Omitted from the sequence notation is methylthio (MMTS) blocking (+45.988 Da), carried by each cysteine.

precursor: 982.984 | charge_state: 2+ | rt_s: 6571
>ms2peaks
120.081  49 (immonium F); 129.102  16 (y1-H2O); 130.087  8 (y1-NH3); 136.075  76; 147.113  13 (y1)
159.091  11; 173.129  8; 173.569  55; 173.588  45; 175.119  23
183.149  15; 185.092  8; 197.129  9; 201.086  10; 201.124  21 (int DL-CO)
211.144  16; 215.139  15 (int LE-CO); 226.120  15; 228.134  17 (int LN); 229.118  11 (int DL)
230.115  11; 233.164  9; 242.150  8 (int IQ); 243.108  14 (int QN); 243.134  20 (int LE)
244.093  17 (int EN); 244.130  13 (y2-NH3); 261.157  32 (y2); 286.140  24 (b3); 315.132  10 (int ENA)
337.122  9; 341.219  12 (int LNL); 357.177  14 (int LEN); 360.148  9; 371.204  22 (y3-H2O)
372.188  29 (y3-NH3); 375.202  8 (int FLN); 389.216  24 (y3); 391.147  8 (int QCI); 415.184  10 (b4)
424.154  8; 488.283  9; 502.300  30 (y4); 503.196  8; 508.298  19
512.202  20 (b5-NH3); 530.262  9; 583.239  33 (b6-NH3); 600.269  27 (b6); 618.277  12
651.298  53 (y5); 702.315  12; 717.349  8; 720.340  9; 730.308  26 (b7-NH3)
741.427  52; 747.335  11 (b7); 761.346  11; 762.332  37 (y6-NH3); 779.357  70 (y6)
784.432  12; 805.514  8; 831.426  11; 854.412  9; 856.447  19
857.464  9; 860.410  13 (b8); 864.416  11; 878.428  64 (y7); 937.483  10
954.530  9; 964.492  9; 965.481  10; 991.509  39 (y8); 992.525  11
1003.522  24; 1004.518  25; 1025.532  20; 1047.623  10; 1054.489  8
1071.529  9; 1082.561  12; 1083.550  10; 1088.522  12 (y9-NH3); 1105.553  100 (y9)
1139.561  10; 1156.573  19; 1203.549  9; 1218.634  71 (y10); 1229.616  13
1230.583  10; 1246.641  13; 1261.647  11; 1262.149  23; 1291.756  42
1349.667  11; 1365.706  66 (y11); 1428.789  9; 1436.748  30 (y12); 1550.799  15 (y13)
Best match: GDLENAFLNLVQCIQNK
Est. probability: 0.99
Modifications: only the fixed ones
Chemical formula: C84H137N23O27S2
Calculated mass: 1963.9496 Da
Backbone bonds with an ion: 14 of 16
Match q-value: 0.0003
Organism: Mus musculus
Measured neutral mass: 1963.953 Da
Order not shown by the fragments: G1-L3

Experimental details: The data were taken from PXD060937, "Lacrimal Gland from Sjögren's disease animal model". The sample originates from Mus musculus. Sample details: material: lacrimal gland; strain: NOR/LtJ (NOD-derived); health: Sjögren's disease model (dry eye); time: 38 weeks of age; extract: urea lysate, S-Trap tryptic digest. Enzyme used for proteolysis: trypsin. How were the spectra acquired? On Orbitrap Fusion ETD, using HCD.